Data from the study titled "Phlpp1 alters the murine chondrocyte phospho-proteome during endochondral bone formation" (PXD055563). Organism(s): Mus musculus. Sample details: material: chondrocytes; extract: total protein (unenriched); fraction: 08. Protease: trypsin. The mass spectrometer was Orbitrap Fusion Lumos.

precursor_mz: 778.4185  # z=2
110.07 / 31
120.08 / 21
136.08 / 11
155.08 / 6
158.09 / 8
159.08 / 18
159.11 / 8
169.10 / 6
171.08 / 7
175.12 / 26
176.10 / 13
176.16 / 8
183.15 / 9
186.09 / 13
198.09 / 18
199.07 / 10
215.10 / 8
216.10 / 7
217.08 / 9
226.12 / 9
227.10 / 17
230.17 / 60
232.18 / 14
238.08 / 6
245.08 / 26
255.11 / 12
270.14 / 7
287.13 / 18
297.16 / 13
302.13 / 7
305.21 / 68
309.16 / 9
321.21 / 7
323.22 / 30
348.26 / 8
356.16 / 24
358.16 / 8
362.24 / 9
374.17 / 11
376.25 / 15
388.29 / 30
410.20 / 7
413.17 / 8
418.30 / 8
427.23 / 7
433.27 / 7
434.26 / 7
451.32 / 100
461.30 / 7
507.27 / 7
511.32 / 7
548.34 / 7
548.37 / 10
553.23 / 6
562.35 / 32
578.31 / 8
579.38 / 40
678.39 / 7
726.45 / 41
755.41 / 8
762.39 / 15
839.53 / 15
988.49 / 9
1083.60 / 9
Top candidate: TGQSVDELFQK[TMTpro]
Confidence in the match: 99%
Elemental formula: C62[13C]7H111N15[15N]2O23 | Precursor mass error: +0.7 ppm | Cleavages seen: 8 of 10 | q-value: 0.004 | From protein: Ras-related protein Rab-24 (Rab24, P35290) | Protein positions: 157-167 | Protein's organism: Mus musculus
Marked peaks: 120.08 = Imm-F, 159.08 = b2, 287.13 = b3, 302.13 = internal SVD, 305.21 = tag ion, 356.16 = b4-H2O, 358.16 = internal DEL, 374.17 = b4, 451.32 = y1, 562.35 = y2-NH3, 579.38 = y2, 726.45 = y3, 839.53 = y4, 1083.60 = y6